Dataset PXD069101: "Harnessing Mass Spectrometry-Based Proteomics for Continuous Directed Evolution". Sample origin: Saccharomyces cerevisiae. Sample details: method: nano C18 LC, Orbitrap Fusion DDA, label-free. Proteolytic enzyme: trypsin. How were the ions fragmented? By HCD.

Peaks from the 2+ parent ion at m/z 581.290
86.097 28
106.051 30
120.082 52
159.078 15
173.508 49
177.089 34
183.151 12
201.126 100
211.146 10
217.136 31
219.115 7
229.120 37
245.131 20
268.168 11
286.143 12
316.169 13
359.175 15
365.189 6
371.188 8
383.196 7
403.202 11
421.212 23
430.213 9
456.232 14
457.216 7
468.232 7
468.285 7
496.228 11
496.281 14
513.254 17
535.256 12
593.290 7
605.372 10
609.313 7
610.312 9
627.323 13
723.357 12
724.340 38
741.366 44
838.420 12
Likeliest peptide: DLGPLMNPFAS
Match confidence: 99%
Elemental formula: C52H80N12O16S; Intensity explained: 84%; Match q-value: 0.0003; Taxon: Saccharomyces cerevisiae; Measured neutral mass: 1160.565 Da
Fragment annotation:
86.097 28 immonium L/I
106.051 30 y1
120.082 52 immonium F
159.078 15 y2-H2O
173.508 49 ?
177.089 34 y2
183.151 12 internal PL-CO
201.126 100 a2
211.146 10 internal PL
217.136 31 internal PF-CO
219.115 7 internal FA
229.120 37 b2
245.131 20 internal PF
268.168 11 internal LGP
286.143 12 b3
316.169 13 internal PFA
359.175 15 internal LMN
365.189 6 b4-H2O
371.188 8 ?
383.196 7 b4
403.202 11 y4-H2O
421.212 23 y4
430.213 9 internal NPFA
456.232 14 internal PLMN
457.216 7 ?
468.232 7 ?
468.285 7 a5
496.228 11 ?
496.281 14 b5
513.254 17 ?
535.256 12 y5
593.290 7 ?
605.372 10 ?
609.313 7 b6-H2O
610.312 9 ?
627.323 13 b6
723.357 12 b7-H2O
724.340 38 b7-NH3
741.366 44 b7
838.420 12 b8